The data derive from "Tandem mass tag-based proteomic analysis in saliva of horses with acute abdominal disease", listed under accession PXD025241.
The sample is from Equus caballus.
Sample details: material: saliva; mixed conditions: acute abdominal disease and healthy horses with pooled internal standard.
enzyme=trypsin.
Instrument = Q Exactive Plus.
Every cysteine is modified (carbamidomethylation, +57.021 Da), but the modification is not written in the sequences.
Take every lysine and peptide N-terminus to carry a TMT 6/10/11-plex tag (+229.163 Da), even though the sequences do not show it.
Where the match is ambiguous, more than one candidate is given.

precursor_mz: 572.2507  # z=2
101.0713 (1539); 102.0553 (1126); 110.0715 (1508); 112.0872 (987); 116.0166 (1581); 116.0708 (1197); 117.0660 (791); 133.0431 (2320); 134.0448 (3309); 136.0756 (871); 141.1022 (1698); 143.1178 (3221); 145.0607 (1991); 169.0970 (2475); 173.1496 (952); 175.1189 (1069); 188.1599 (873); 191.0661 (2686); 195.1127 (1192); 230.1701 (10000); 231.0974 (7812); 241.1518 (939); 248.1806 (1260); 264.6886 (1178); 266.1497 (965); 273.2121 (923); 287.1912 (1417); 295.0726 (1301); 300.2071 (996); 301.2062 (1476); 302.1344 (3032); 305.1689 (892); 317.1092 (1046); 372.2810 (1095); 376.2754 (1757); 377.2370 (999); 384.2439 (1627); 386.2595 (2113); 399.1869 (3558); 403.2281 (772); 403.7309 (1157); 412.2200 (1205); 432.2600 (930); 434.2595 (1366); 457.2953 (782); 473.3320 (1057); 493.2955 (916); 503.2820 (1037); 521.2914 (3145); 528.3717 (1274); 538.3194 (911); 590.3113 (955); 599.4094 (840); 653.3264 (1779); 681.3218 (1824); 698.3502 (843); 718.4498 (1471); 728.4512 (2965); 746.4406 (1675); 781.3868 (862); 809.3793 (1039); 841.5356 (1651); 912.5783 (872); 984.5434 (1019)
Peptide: FGSCQGSGD
How sure: 99%
PTMs: only the fixed ones; Formula: C43[13C]4H71N12[15N]O18S; Calculated monoisotopic mass: 1142.4865 Da; Explained intensity: 31%; Bond coverage: 7 of 8; Species: Equus caballus; Measured neutral mass: 1142.487 Da; Residues the ladder does not order: G6-S7
Peak annotations: 230.1701 = whole tag, 134.0448 = y1, 521.2914 = b3, 191.0661 = y2, 133.0431 = immonium C(cam), 681.3218 = b4, 653.3264 = a4, 101.0713 = immonium Q, 434.2595 = b2, 317.1092 = y4-18, 809.3793 = b5, 503.2820 = b3-18, 377.2370 = b1, 493.2955 = a3, 781.3868 = a5